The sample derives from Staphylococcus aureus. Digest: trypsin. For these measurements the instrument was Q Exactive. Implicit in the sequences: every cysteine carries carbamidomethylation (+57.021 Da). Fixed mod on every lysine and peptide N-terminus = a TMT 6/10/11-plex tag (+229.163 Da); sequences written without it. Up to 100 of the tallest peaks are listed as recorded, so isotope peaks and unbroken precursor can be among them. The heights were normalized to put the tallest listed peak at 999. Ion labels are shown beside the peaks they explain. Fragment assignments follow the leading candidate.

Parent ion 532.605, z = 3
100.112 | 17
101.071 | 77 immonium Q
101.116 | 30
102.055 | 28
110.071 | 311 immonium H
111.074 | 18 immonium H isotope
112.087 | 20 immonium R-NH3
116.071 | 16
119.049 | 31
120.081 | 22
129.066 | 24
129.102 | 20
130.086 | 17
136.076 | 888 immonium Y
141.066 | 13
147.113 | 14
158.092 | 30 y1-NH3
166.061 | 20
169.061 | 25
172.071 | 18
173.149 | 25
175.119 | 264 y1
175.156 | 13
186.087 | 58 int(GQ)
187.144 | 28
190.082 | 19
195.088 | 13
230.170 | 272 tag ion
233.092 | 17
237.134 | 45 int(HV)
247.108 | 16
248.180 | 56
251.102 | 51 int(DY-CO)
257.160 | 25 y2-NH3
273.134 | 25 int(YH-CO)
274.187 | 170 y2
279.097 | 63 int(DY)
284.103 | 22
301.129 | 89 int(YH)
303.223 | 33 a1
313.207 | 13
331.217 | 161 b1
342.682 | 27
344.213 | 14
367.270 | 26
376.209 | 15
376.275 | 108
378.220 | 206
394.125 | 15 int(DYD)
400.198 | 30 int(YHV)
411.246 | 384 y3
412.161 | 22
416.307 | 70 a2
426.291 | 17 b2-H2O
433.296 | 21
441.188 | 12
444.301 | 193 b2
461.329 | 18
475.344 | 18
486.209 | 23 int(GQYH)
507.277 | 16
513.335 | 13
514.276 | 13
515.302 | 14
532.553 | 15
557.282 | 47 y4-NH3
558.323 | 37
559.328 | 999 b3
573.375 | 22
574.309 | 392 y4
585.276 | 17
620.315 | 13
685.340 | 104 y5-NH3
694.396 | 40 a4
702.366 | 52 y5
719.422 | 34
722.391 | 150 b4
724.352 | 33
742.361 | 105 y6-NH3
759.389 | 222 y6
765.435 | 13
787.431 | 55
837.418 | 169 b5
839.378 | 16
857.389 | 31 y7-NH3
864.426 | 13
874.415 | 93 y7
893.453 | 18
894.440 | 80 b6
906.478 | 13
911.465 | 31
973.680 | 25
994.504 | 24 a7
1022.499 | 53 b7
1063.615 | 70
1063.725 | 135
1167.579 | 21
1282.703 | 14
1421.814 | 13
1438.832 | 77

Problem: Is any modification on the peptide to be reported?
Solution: No, none to report.

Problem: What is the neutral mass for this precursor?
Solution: Result 1594.793 Da; calc: (m/z − 1.00728) × 3.

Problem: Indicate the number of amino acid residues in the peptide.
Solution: 11 residues in total.

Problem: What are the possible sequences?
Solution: TIDYDGQYHVR, confident, 99%

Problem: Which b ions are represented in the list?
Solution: b1, b2, b3, b4, b5, b6 and b7.